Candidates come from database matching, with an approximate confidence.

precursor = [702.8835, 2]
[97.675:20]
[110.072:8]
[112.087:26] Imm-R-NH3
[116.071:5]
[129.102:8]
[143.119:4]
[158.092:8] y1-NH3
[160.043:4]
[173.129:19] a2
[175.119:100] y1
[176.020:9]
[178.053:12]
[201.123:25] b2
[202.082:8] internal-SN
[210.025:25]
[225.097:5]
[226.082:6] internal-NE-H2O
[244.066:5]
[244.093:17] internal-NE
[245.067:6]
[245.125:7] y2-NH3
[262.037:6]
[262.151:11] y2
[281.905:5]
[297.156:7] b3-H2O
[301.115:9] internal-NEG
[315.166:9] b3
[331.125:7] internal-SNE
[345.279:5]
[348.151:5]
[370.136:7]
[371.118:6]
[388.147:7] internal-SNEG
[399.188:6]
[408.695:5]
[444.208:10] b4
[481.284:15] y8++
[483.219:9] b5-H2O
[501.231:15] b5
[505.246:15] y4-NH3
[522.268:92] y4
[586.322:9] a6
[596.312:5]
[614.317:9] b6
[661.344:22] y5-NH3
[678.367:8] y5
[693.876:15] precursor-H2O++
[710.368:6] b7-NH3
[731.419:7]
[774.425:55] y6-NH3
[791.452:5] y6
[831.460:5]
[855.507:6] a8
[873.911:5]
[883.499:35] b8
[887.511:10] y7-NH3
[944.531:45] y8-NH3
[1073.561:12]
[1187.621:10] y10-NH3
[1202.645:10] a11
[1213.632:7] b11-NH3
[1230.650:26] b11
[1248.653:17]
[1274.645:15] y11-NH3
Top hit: LSNEGILRPYSR
Match probability: 99%
Molecular formula: C61H101N19O19 | Monoisotopic mass: 1403.7521 Da | Share of listed intensity explained: 78% | Taxon: Leishmania tarentolae | Measured neutral mass: 1403.752 Da | Order not fixed by the main ion series: L1-S2, P9-Y10

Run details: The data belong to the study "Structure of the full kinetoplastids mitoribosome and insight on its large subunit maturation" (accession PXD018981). The study's record names Leishmania tarentolae and Trypanosoma cruzi cruzi. The proteins underwent trypsin digestion. Mass spectrometer: Q Exactive. Fragmentation method: HCD.